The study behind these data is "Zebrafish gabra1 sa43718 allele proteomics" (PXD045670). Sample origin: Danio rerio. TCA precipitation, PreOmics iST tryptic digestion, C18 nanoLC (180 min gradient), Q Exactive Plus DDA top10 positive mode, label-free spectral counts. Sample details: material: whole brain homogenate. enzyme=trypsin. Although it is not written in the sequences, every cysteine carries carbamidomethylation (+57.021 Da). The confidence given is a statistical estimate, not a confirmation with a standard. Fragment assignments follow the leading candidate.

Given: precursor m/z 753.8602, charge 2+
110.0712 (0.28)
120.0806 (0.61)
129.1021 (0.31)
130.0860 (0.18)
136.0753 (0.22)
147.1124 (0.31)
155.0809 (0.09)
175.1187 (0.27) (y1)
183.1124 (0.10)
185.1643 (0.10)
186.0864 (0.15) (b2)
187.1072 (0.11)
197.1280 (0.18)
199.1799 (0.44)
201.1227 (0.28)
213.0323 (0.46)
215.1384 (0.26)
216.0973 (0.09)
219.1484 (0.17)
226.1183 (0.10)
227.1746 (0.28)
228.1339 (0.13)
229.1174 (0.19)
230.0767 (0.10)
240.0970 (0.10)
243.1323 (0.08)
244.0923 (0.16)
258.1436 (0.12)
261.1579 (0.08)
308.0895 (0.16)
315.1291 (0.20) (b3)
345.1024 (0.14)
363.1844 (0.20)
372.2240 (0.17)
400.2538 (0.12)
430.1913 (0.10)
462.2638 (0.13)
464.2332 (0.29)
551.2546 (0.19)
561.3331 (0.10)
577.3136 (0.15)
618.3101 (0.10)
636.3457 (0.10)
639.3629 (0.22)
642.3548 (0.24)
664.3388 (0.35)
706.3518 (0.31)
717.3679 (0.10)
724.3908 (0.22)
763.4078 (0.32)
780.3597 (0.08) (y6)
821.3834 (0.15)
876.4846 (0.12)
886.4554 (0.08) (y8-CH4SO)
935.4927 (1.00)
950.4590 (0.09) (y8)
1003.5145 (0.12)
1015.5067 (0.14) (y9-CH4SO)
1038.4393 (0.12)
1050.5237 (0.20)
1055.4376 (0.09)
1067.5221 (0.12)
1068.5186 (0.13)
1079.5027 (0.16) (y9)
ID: ANEIEAVM[+15.9949]TDLER 0.90
Modified residues: oxidation on M8 | Formula: C61H103N17O25S | Theoretical neutral mass: 1505.7032 Da | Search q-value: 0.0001 | Protein's organism: Danio rerio | Residues whose order the peaks leave open: A1-N2, A6-V7, M8-E12
Probably co-isolated: LGEHNIVINEGTEQFITSEK/3 at m/z 753.38, with 147.1124: y1 | 363.1844: y3 | 464.2332: y4 | 551.2546: b5 | 664.3388: b6 | 724.3908: y6 | 763.4078: b7